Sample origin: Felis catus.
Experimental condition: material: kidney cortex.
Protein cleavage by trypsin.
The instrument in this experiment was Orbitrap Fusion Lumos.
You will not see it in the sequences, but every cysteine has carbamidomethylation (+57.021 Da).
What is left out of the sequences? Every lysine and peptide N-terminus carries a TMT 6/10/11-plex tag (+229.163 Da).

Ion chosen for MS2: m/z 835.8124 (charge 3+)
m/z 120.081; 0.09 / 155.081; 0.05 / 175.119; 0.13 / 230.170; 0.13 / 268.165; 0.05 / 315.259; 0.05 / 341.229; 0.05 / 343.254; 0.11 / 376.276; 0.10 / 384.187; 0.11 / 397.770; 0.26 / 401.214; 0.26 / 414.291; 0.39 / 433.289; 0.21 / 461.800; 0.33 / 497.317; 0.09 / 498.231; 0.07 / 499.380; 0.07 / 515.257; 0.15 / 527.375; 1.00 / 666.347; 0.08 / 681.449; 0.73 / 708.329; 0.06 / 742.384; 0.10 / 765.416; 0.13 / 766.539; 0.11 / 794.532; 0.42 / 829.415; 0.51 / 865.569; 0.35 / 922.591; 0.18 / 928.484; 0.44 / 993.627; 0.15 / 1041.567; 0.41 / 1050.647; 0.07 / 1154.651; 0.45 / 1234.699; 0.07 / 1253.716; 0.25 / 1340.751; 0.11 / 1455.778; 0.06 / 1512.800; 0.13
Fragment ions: 175.119 = y(1) +R; 401.214 = y(3) +PE; 515.257 = y(4) +N; 742.384 = y(6) +NL; 829.415 = y(7) +S; 928.484 = y(8) +V; 1041.567 = y(9) +L; 1154.651 = y(10) +L; 1253.716 = y(11) +V; 1340.751 = y(12) +S; 1455.778 = y(13) +N(deam); 1512.800 = y(14) +G; 343.254 = b(1) +I; 414.291 = b(2) +A; 527.375 = b(3) +I; 681.449 = b(5) +PG; 794.532 = b(6) +L; 865.569 = b(7) +A; 922.591 = b(8) +G; 993.627 = b(9) +A; 1050.647 = b(10) +G; 384.187 = y(3)-NH3; 498.231 = y(4)-NH3; 1234.699 = b(12)-H2O; 315.259 = a(1); 499.380 = a(3); 766.539 = a(6); 155.081 = int PG; 268.165 = int IPG; 230.170 = tag ion
Candidates, best first: {"IAIPGLAGAGN(deam)SVLLVSNLNPER": "98%"}
PTMs: deamidation on N11 | Formula: C108[13C]4H190N29[15N]O34 | Calculated mass: 2504.4165 Da | Backbone bonds with an ion: 19 of 22 | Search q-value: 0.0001 | From protein: Polypyrimidine tract-binding protein 1 (PTBP1, A0ABI8A651) | Taxon: Felis catus